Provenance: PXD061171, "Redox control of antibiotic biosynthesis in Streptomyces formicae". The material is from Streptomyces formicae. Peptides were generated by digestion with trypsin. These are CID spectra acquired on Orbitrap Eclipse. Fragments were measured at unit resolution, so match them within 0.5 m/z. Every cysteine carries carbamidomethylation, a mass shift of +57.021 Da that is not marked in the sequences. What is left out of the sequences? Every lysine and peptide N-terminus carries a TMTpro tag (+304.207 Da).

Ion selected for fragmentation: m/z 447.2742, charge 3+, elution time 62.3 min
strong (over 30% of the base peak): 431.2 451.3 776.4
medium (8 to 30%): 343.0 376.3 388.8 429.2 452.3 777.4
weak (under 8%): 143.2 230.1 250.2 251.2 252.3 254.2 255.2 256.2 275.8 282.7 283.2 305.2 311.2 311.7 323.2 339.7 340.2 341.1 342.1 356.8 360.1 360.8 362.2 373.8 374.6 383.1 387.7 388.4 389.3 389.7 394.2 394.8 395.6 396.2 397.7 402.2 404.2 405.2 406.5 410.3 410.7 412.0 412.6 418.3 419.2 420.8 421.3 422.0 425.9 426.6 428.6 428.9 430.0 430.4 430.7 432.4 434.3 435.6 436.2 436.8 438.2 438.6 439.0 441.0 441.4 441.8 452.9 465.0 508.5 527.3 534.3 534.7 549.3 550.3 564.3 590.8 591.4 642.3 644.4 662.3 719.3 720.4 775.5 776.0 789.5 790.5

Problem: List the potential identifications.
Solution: DELGGIK
Assignment confidence: 95%

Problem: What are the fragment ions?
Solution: 339.7 y4²⁺, 388.8 b5²⁺, 451.3 y1, 452.3 y1 iso1, 564.3 y2, 662.3 b3, 719.3 b4, 720.4 b4 iso1, 776.4 b5, 777.4 b5 iso1